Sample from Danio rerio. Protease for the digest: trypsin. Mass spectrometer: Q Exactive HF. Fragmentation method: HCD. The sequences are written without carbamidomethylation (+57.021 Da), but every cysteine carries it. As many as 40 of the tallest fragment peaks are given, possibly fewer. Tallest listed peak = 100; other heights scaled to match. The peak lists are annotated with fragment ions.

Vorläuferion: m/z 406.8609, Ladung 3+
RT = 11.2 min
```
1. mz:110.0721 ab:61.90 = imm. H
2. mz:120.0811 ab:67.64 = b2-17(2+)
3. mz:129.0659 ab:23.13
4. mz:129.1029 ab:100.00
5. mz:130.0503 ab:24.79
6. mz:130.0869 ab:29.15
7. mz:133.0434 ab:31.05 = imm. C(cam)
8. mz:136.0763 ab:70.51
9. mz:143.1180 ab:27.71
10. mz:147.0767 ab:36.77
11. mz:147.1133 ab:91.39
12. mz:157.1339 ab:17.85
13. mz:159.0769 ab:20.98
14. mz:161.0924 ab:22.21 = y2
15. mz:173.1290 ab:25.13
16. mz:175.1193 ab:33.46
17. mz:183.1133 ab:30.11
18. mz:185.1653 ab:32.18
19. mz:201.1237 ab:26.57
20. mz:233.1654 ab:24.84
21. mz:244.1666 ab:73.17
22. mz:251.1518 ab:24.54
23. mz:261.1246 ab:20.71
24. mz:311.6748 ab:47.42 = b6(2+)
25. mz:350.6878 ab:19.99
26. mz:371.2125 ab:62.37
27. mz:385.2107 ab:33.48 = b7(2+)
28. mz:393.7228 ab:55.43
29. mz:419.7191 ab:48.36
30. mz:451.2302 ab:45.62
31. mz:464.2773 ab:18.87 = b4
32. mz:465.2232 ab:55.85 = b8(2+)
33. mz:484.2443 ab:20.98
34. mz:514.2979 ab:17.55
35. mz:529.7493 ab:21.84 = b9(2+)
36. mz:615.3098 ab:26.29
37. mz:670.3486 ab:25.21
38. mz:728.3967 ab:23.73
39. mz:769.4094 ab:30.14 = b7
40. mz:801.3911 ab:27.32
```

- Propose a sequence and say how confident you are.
  RVAHTGFCEAA (confidence 99%)

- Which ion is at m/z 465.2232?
  m/z 465.2232 corresponds to b8(2+), i.e. the first 8 residues (RVAHTGFC), charge 2+.

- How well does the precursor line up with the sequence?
  With a calculated m/z of 406.8610, the error comes to -0.2 ppm.

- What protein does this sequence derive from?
  Plasma retinol-binding protein II (rbp4, Q9PT95), residues 182 to 192.

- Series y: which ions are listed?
  y2.